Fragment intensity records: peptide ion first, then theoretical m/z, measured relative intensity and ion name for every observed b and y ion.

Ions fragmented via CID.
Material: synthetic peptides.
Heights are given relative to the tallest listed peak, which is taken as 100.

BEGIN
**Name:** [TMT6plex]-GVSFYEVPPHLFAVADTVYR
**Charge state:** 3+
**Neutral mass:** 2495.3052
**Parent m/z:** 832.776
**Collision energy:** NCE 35
mz,relative abundance %,annotation
437.251,2.00,y3
473.292,8.00,b3
538.298,11.00,y4
620.361,6.00,b4
646.343,8.00,y11^2
653.325,4.00,y5
671.853,9.00,b10^2
694.870,3.00,y12^2
724.362,9.00,y6
728.395,20.00,b11^2
743.396,100.00,y13^2
783.424,7.00,b5
792.930,14.00,y14^2
801.930,13.00,b12^2
823.431,18.01,y7
837.448,2.00,b13^2
857.452,3.00,y15^2
886.982,7.00,b14^2
894.468,12.00,y8
912.466,33.01,b6
922.501,4.00,b15^2
938.983,2.00,y16^2
980.014,7.00,b16^2
1011.535,64.01,b7
1012.517,31.01,y17^2
1041.536,18.01,y9
1080.072,1.00,b18^2
1105.568,1.00,y19^2
1108.588,1.00,b8
1154.620,9.00,y10
1161.604,5.00,b19^2
1291.679,2.00,y11
1388.732,10.00,y12
1485.785,7.00,y13
END

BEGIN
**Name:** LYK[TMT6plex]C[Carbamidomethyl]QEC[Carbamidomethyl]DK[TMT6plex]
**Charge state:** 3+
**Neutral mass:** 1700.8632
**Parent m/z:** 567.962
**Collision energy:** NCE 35
mz,relative abundance %,annotation
246.155,2.00,y2^2
277.155,8.00,b2
317.710,8.00,b3^2
326.170,15.00,y3^2
376.276,47.00,y1
390.692,6.00,y4^2
397.725,8.00,b4^2
454.721,9.00,y5^2
461.755,50.98,b5^2
491.303,56.98,y2
526.276,93.99,b6^2
534.736,50.00,y6^2
606.291,21.00,b7^2
634.413,37.99,b3
651.333,100.00,y3
663.805,23.00,b8^2
713.365,71.00,y7^2
780.376,56.98,y4
794.443,17.00,b4
908.435,5.00,y5
922.502,8.00,b5
1051.544,5.00,b6
1068.465,2.00,y6
END

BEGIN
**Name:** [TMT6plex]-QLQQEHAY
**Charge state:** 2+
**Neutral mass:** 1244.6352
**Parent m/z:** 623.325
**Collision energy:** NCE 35
mz,relative abundance %,annotation
358.229,2.00,b1
390.177,5.00,y3
471.313,3.00,b2
497.269,100.00,b6^2
519.220,10.00,y4
532.788,34.01,b7^2
599.371,6.00,b3
727.430,8.00,b4
856.473,30.00,b5
993.531,2.00,b6
END

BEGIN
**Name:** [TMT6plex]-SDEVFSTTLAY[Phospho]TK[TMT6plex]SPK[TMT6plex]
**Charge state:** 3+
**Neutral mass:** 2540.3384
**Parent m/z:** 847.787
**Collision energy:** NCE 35
mz,relative abundance %,annotation
317.202,4.00,b1
376.276,71.00,y1
432.229,58.01,b2
459.313,10.00,y4^2
473.328,100.00,y2
509.837,25.00,y5^2
560.361,40.99,y3
561.272,50.00,b3
631.352,27.00,y6^2
660.340,48.00,b4
666.870,21.00,y7^2
723.412,38.99,y8^2
773.936,18.01,y9^2
807.409,68.02,b5
824.460,34.01,y10^2
867.976,21.00,y11^2
894.441,16.00,b6
917.618,14.00,y4
941.510,37.01,y12^2
991.500,81.01,b13^2
995.488,18.01,b7
1018.666,25.00,y5
1035.016,13.00,b14^2
1055.566,30.00,y14^2
1083.542,13.00,b15^2
1096.536,16.00,b8
1113.079,6.00,y15^2
1209.620,14.00,b9
1261.696,7.00,y6
1280.657,13.00,b10
1332.733,9.00,y7
1445.817,2.00,y8
1523.687,4.00,b11
1546.865,2.00,y9
1647.912,1.00,y10
END

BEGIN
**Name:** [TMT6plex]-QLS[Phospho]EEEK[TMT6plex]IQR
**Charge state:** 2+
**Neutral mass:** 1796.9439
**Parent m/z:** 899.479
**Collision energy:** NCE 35
mz,relative abundance %,annotation
303.178,5.00,y2
358.229,31.01,b1
416.262,8.00,y3
471.313,37.99,b2
516.306,3.00,y6^2
580.827,2.00,y7^2
638.311,4.00,b3
691.852,1.00,b7^2
748.394,1.00,b8^2
767.354,8.00,b4
773.519,100.00,y4
812.423,14.00,b9^2
902.562,10.00,y5
1025.439,30.00,b6
1031.605,30.00,y6
1160.647,48.00,y7
1327.646,12.00,y8
1382.697,7.00,b7
1440.730,6.00,y9
1495.781,5.00,b8
1623.839,7.00,b9
END

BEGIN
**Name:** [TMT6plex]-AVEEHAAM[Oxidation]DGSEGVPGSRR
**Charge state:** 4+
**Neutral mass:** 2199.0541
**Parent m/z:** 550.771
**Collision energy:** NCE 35
mz,relative abundance %,annotation
286.667,44.12,y5^2
364.712,26.46,y7^2
398.214,100.00,b5^2
400.276,5.88,b2
433.732,55.86,b6^2
469.251,29.42,b7^2
472.749,2.94,y9^2
475.274,2.94,y4
501.260,44.12,y10^2
514.907,32.35,y15^3
529.318,52.93,b3
542.768,5.88,b8^2
557.922,23.54,y16^3
558.773,23.54,y11^2
572.326,32.35,y5
600.282,32.35,b9^2
600.936,20.59,y17^3
628.793,5.88,b10^2
632.291,29.42,y12^2
633.959,5.88,y18^3
658.361,41.19,b4
667.810,64.70,y13^2
671.395,38.23,y6
672.309,11.77,b11^2
675.988,8.83,b18^3
703.328,44.12,y14^2
728.416,5.88,y7
736.830,14.71,b12^2
765.341,44.12,b13^2
795.420,5.88,b5
814.875,14.71,b14^2
END

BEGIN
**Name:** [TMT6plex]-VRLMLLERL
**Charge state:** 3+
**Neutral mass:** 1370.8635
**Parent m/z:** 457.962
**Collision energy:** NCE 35
mz,relative abundance %,annotation
243.174,18.18,b2^2
288.203,18.18,y2
417.246,18.18,y3
421.778,18.18,b5^2
478.320,27.27,b6^2
530.330,36.35,y4
542.841,100.00,b7^2
643.414,18.18,y5
END

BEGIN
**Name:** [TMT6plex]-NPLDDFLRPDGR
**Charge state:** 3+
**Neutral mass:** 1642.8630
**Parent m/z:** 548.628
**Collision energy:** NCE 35
mz,relative abundance %,annotation
232.140,46.00,y2
344.213,9.00,b1
430.741,36.01,y7^2
441.266,1.00,b2
444.220,5.00,y4
488.254,42.99,y8^2
554.350,1.00,b3
600.832,6.00,b8^2
650.836,9.00,y11^2
669.377,28.00,b4
706.872,100.00,b10^2
735.383,4.00,b11^2
784.404,26.00,b5
931.472,2.00,b6
END

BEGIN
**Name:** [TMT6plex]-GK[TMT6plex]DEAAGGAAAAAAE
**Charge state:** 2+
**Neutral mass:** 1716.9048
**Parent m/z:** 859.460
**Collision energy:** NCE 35
mz,relative abundance %,annotation
287.192,1.00,b1
432.209,1.00,y5
544.311,3.00,b7^2
572.822,5.00,b8^2
574.283,2.00,y7
608.340,18.99,b9^2
631.305,2.00,y8
643.859,29.00,b10^2
644.450,16.00,b2
679.377,60.99,b11^2
688.326,4.00,y9
714.896,87.01,b12^2
716.367,7.00,y14^2
750.415,58.01,b13^2
759.363,16.00,y10
785.933,100.00,b14^2
830.400,1.00,y11
888.519,3.00,b4
959.556,4.00,b5
1030.593,5.00,b6
1087.615,2.00,b7
1144.636,2.00,b8
1215.673,2.00,b9
1286.710,4.00,b10
1357.748,2.00,b11
1428.785,1.00,b12
END

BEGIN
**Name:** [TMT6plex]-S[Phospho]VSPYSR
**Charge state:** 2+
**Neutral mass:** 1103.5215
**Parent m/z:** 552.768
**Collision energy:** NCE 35
mz,relative abundance %,annotation
175.119,7.00,y1
262.151,3.00,y2
397.169,21.00,b1
425.214,6.00,y3
496.237,4.00,b2
522.267,100.00,y4
583.269,8.00,b3
609.299,34.01,y5
680.322,3.00,b4
708.367,40.99,y6
843.385,13.00,b5
930.417,2.00,b6
END

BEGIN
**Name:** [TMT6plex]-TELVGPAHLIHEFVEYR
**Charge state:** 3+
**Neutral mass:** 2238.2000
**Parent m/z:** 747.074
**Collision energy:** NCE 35
mz,relative abundance %,annotation
331.218,3.33,b1
338.182,30.00,y2
460.260,5.55,b2
467.225,3.33,y3
490.235,10.00,y7^2
517.795,100.00,b8^2
546.777,3.33,y8^2
566.293,4.44,y4
573.345,12.22,b3
574.337,73.34,b9^2
603.319,7.78,y9^2
630.879,47.78,b10^2
671.849,11.11,y10^2
672.413,27.78,b4
699.409,20.00,b11^2
707.367,3.33,y11^2
713.362,22.22,y5
729.434,43.33,b5
755.894,3.33,y12^2
763.930,20.00,b12^2
784.404,11.11,y13^2
826.487,3.33,b6
833.939,4.44,y14^2
837.464,15.55,b13^2
842.404,22.22,y6
886.998,10.00,b14^2
890.481,5.55,y15^2
897.524,37.77,b7
951.520,70.02,b15^2
955.002,5.55,y16^2
979.463,52.25,y7
1033.051,13.33,b16^2
1034.583,12.22,b8
1092.547,33.33,y8
1147.667,2.22,b9
1205.631,13.33,y9
1260.751,5.55,b10
1342.690,2.22,y10
END

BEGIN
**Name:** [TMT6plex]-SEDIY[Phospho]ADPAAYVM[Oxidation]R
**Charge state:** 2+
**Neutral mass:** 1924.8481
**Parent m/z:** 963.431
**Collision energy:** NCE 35
mz,relative abundance %,annotation
317.202,1.00,b1
446.245,4.00,b2
561.272,21.00,b3
584.286,3.00,y4
655.323,2.00,y5
674.356,6.00,b4
805.334,4.00,y13^2
823.413,70.02,y7
917.385,4.00,b5
938.440,2.00,y8
988.423,3.00,b6
1103.450,100.00,b7
1252.507,2.00,y10
1271.539,2.00,b9
1342.577,3.00,b10
1365.591,6.00,y11
1480.618,2.00,y12
1505.640,2.00,b11
1604.708,1.00,b12
END

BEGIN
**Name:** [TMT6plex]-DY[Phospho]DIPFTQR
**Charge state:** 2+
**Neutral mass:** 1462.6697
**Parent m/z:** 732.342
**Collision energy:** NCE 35
mz,relative abundance %,annotation
303.178,2.00,y2
345.197,4.00,b1
404.225,6.00,y3
551.294,3.00,y4
588.227,3.00,b2
648.346,38.99,y5
703.254,100.00,b3
761.430,77.00,y6
816.338,45.00,b4
876.457,2.00,y7
913.391,1.00,b5
1060.459,10.00,b6
1119.487,4.00,y8
1289.565,3.00,b8
END